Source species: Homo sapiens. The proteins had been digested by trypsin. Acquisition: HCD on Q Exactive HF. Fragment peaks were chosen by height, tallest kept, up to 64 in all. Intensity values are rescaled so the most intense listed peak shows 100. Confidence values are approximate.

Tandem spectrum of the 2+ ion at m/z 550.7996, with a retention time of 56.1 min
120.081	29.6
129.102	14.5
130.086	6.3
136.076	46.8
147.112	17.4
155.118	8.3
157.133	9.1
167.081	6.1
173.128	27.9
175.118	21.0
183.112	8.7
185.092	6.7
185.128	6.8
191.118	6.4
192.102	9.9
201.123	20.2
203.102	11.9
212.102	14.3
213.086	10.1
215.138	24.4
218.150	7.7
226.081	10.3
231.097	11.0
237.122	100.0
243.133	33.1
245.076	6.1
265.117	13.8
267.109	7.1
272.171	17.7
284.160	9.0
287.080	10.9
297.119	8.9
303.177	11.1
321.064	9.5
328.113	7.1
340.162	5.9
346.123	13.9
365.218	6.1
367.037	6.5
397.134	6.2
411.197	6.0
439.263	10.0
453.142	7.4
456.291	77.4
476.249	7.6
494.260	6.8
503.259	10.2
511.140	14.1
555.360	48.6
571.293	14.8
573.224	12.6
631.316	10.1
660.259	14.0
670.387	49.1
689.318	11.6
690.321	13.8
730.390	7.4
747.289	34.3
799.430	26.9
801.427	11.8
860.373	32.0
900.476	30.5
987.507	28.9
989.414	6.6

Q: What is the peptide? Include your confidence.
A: LSTEDVPLAR
Assignment confidence: 99%

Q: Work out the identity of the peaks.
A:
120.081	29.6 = ?
129.102	14.5 = ?
130.086	6.3 = ?
136.076	46.8 = ?
147.112	17.4 = ?
155.118	8.3 = ?
157.133	9.1 = ?
167.081	6.1 = ?
173.128	27.9 = a2+
175.118	21.0 = y1+
183.112	8.7 = b2-H2O+
185.092	6.7 = ?
185.128	6.8 = ?
191.118	6.4 = ?
192.102	9.9 = ?
201.123	20.2 = b2+
203.102	11.9 = ?
212.102	14.3 = ?
213.086	10.1 = ?
215.138	24.4 = ?
218.150	7.7 = ?
226.081	10.3 = ?
231.097	11.0 = ?
237.122	100.0 = ?
243.133	33.1 = ?
245.076	6.1 = ?
265.117	13.8 = ?
267.109	7.1 = ?
272.171	17.7 = ?
284.160	9.0 = b3-H2O+
287.080	10.9 = ?
297.119	8.9 = ?
303.177	11.1 = ?
321.064	9.5 = ?
328.113	7.1 = internal TED-H2O
340.162	5.9 = ?
346.123	13.9 = internal TED
365.218	6.1 = ?
367.037	6.5 = ?
397.134	6.2 = ?
411.197	6.0 = ?
439.263	10.0 = y4-NH3+
453.142	7.4 = ?
456.291	77.4 = y4+
476.249	7.6 = ?
494.260	6.8 = y9++
503.259	10.2 = ?
511.140	14.1 = ?
555.360	48.6 = y5+
571.293	14.8 = ?
573.224	12.6 = ?
631.316	10.1 = ?
660.259	14.0 = ?
670.387	49.1 = y6+
689.318	11.6 = ?
690.321	13.8 = ?
730.390	7.4 = ?
747.289	34.3 = ?
799.430	26.9 = y7+
801.427	11.8 = ?
860.373	32.0 = ?
900.476	30.5 = y8+
987.507	28.9 = y9+
989.414	6.6 = ?